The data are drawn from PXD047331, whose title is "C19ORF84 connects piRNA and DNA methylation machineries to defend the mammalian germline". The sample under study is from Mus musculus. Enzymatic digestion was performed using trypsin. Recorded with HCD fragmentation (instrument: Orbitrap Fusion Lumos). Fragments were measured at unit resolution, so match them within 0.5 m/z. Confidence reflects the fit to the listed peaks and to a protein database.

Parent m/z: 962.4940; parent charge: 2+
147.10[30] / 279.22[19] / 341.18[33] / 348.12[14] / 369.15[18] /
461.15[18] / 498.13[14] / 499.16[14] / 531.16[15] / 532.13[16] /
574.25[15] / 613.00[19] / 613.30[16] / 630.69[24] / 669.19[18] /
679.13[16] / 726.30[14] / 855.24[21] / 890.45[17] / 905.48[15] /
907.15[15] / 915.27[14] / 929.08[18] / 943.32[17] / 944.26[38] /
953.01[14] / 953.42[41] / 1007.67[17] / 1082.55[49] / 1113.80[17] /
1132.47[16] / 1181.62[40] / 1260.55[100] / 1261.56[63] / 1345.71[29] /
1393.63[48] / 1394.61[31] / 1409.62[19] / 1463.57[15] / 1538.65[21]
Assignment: QSGIEDLVNIEM(ox)FLTAK
Estimated confidence: firm
Modified residues: oxidation on M12
Elemental formula: C84H138N20O29S
Monoisotopic mass: 1922.9659 Da
Precursor error: +3.9 ppm
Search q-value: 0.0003
Source protein: E3 ubiquitin-protein transferase MAEA (Maea, Q4VC33)
Protein's organism: Mus musculus
Order taken from the database: Q1-I4, D6-L7, N9-M12, F13-A16
Fragment assignments: 147.10 y(1), 369.15 b(4)-17, 498.13 b(5)-17, 613.30 b(6)-17, 726.30 y(6) or b(7)-17, 855.24 y(7) or y(15)^2, 953.42 precursor-18^2, 1082.55 y(9), 1181.62 y(10), 1345.71 b(12), 1409.62 y(12), 1538.65 y(13)